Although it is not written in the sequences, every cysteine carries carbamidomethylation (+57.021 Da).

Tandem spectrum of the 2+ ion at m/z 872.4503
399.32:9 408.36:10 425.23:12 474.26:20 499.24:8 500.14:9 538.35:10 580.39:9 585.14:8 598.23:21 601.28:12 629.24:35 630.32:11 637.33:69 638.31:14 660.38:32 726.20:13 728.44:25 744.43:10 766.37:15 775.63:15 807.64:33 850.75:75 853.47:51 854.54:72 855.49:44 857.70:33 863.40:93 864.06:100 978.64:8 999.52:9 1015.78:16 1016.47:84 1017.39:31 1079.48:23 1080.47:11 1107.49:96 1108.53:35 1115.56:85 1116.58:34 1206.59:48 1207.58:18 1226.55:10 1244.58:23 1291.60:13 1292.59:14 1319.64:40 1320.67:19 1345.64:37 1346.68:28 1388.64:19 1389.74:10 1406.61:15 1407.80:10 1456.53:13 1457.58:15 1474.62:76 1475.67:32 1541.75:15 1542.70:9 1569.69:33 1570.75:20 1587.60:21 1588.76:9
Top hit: IRETEVYSEVISYR
Chance of being right: 0.99
Modified residues: none; Error: +1.2 ppm; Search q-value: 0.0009; Residues whose order the peaks leave open: I1-R2
Assigned peaks:
1107.49,b9
863.40,precursor-18(2+)
1115.56,y9
1016.47,y8
1474.62,y12
637.33,y5
853.47,y7
1206.59,b10
1319.64,b11
1345.64,y11
629.24,b5
1108.53,b9+i
1116.58,y9+i
1569.69,b13
1475.67,y12+i
660.38,b11(2+)
1017.39,y8+i
1346.68,y11+i
728.44,b6
1079.48,a9
1244.58,y10
1570.75,b13+i
1320.67,b11+i
1388.64,b12-18
1207.58,b10+i
1541.75,a13
766.37,y6
1406.61,b12
638.31,y5+i
425.23,y3
601.28,a5
630.32,b5+i
538.35,y4
1407.80,b12+i
1226.55,y10-18
1389.74,b12-18+i
500.14,b4
399.32,b3
999.52,y8-17

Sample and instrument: The study covers Synechococcus sp. and Picosynechococcus sp. PCC 7002. Recorded for this sample: strain: PCC 7002; material: cells; medium: A+ medium, 37 °C, continuous light; treatment: biotin-phenol 2.5 mM 30 min then H2O2 10 mM 1 min (APEX2 labelling); extract: streptavidin enrichment of biotinylated proteins, on-bead trypsin digest. Protease: trypsin. Note that the instrument was Q Exactive HF-X. Fragment m/z values are accurate only to about 0.5.